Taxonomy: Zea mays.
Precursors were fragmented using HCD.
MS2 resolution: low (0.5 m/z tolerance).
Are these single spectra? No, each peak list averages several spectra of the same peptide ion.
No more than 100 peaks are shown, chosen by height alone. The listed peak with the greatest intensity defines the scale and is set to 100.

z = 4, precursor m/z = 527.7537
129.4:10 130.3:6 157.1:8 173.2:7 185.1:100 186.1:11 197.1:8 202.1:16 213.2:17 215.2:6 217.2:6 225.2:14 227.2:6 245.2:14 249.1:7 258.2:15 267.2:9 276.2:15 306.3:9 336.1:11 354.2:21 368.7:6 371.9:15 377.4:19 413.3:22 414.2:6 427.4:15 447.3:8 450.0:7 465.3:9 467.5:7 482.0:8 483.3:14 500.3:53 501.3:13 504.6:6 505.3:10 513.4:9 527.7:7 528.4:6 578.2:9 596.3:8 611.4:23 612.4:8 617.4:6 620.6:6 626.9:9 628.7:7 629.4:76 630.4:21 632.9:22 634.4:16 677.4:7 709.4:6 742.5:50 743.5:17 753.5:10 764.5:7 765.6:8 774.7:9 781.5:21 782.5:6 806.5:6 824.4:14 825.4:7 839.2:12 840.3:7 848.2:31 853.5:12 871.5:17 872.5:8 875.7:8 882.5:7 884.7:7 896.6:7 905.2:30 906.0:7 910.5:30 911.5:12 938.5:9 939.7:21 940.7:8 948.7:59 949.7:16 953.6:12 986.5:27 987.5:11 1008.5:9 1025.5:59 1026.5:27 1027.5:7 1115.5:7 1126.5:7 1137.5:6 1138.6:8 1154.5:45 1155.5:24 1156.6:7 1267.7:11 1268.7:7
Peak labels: 185.1: a2; 213.2: b2; 276.2: y2; 371.9: y6++; 413.3: y3; 483.3: y4-NH3; 500.3: y4; 501.3: y4 M+1; 629.4: y5; 630.4: y5 M+1; 632.9: y15+++; 742.5: y6; 743.5: y6 M+1; 765.6: y12-H2O++; 774.7: y12++; 848.2: y13++; 853.5: y7-H2O; 871.5: y7; 872.5: y7 M+1; 905.2: y14++; 948.7: y15++; 986.5: y8; 987.5: y8 M+1; 1115.5: y9
Proposed sequence: VISNFREFEDELESHEK, high, 99%
Backbone bonds with an ion: 12 of 16
Protein match: Tau-cadinol synthase (TPS7, Q5GJ59)
Protein's organism: Zea mays